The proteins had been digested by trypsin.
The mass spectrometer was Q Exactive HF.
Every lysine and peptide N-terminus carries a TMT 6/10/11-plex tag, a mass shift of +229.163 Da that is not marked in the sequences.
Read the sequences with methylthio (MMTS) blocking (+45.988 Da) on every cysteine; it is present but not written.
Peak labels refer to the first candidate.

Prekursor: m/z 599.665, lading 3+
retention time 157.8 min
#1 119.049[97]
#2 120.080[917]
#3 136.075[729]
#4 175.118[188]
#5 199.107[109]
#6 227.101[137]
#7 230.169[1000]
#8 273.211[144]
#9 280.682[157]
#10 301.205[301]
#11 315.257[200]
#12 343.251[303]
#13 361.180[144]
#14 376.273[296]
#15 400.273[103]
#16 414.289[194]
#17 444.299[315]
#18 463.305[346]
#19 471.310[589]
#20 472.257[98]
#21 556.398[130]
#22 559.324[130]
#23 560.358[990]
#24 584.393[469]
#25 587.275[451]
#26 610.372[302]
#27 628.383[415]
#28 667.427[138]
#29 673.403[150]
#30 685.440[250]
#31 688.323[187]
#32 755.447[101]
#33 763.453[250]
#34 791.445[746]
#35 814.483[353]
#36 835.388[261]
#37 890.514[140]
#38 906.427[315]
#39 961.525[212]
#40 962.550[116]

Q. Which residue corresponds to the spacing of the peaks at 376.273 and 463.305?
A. The gap equals 87.032 and corresponds to serine (S), which has a residue mass of 87.032.

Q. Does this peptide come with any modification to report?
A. Yes, the peptide is modified: oxidation on M7.

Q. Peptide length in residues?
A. It has 12 residues.

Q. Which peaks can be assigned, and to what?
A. y1 at 376.273, y2 at 463.305, y3 at 560.358, y3++ at 280.682, b1 at 301.205, b2 at 414.289, b3 at 471.310, b4 at 584.393, b5 at 685.440, b6 at 814.483, b7 at 961.525, b5-H2O at 667.427, a1 at 273.211, a4 at 556.398, int(EP-CO) at 199.107, int(EP) at 227.101, immonium F at 120.080, cleaved tag at 230.169

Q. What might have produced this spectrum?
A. ALGITEM[Oxidation]FEPSK
Probability: 99%
Probable second peptide in the scan: ITPSYVAFTPEGER [z=3] - y1 at 175.118, y3 at 361.180, b2 at 444.299, y5 at 587.275, b4 at 628.383, y6 at 688.323, b5 at 791.445, y7 at 835.388, b6 at 890.514, y8 at 906.427